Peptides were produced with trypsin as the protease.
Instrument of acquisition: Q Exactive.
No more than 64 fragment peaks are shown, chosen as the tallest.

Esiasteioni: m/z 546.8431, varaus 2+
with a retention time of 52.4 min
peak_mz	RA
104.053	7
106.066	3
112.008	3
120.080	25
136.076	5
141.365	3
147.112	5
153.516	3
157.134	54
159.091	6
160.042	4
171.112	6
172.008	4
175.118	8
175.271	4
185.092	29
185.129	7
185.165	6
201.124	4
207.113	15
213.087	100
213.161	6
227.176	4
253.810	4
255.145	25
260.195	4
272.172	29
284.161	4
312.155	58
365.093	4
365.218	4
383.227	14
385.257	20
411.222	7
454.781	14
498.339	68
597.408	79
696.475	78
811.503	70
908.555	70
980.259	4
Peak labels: 175.12 is y(1), 272.17 is y(2), 385.26 is y(3), 498.34 is y(4), 597.41 is y(5), 696.48 is y(6), 811.50 is y(7), 908.56 is y(8), 454.78 is y(8)(2+), 185.13 is b(2), 255.15 is y(2)-NH3, 157.13 is a(2), 185.09 is int PD-CO, 185.17 is int VL-CO, 213.09 is int PD, 213.16 is int VL, 227.18 is int LL, 312.16 is int PDV, 411.22 is int PDVV
Top hit: ALPDVVLLPR
Confidence: firm, 99%
Next best: none close
PTMs: none
Elemental formula: C51H89N13O13
Calculated monoisotopic mass: 1091.6703 Da
Precursor error: +1.2 ppm
Bonds covered: 8 of 9
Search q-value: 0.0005
Neutral mass: 1091.672 Da